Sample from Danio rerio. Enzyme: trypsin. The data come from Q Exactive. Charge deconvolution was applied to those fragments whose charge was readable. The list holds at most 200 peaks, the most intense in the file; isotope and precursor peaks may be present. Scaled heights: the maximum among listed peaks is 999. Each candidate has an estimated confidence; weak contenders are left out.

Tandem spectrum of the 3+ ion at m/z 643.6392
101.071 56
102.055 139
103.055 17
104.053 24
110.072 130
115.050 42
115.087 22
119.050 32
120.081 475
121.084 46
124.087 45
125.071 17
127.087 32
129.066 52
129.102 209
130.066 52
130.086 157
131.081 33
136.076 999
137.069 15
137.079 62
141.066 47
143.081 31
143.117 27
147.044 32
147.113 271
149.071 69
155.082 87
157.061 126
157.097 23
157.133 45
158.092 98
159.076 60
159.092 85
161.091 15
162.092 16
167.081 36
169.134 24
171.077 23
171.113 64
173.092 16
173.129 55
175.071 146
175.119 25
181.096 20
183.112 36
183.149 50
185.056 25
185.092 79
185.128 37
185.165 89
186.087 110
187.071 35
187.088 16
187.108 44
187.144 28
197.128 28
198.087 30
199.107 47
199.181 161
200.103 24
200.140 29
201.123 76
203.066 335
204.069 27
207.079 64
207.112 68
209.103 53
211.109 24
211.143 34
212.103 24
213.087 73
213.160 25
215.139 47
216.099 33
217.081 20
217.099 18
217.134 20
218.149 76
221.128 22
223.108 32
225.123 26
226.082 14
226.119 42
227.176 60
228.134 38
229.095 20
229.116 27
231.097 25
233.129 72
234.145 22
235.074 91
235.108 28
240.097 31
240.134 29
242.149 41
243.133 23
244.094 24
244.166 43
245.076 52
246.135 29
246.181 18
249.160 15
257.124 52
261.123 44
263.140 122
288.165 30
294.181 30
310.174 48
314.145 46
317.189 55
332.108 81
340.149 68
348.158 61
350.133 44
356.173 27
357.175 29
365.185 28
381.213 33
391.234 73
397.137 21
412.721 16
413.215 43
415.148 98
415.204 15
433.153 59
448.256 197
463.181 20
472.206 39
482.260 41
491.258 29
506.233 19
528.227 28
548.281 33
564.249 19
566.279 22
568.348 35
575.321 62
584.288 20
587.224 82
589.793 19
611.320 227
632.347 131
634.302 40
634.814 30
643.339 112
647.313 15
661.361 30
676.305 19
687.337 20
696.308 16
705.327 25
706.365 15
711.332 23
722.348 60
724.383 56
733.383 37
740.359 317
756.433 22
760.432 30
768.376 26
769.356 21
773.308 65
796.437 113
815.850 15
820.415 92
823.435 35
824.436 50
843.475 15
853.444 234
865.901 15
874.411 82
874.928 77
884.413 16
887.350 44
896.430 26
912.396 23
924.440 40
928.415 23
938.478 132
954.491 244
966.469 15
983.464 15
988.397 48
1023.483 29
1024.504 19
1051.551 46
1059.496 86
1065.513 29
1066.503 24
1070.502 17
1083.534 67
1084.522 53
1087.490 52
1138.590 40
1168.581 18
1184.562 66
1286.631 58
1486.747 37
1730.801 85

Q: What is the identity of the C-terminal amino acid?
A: Lysine (K).

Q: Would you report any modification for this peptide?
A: Yes. Modification entry: oxidation on M17.

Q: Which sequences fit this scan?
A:
  NAAGVFSDPSYSTGPIM[Oxidation]AK [confident]

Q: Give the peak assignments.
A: 104.053: imm. M; 120.081: imm. F; 121.084: imm. F isotope; 129.102: y1-H2O; 130.086: y1-NH3; 136.076: imm. Y; 137.079: imm. Y isotope; 147.113: y1; 158.092: a2; 186.087: b2; 187.088: b2 isotope; 200.103: int AAG; 200.140: y2-H2O; 201.123: y2-NH3; 218.149: y2; 228.134: int AGV; 240.097: b3-NH3; 257.124: b3; 288.165: y5^2+; 314.145: b4; 348.158: y3-NH3; 350.133: int FSD; 365.185: y3; 413.215: b5; 463.181: int DPSY; 568.348: y6-CH4SO; 575.321: y5; 584.288: y11^2+; 632.347: y6; 647.313: b7; 676.305: y13-H2O^2+; 733.383: y7; 820.415: y8; 928.415: b10-H2O

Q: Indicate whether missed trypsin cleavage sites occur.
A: Zero.